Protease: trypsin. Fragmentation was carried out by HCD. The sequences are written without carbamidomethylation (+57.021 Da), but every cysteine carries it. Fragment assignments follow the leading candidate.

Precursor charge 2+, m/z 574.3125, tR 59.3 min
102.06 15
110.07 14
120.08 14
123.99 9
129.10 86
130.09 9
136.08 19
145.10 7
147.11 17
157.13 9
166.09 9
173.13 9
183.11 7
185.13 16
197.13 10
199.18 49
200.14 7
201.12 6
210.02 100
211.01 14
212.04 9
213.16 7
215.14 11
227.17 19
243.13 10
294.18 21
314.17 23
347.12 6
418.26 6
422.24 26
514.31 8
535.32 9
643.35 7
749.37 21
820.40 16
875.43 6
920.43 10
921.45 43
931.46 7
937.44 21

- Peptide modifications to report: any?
  No reportable modification.

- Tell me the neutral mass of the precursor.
  Computed: 1146.610 Da. Method: (m/z − 1.00728) × 2.

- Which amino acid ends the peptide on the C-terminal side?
  K (lysine).

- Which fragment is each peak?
  102.06  E immonium
129.10  y1-H2O
130.09  y1-NH3
147.11  y1
199.18  a2
227.17  b2
418.26  y4
749.37  y7
820.40  y8
921.45  y9

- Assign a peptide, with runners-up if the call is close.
  LLTASEDGTLK (confidence 99%)

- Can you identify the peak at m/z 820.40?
  m/z 820.40, ion y8, the last 8 residues (ASEDGTLK), charge 1+.

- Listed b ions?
  b2.

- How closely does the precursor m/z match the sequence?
  We calculate m/z 574.3139, so the error is -2.4 ppm.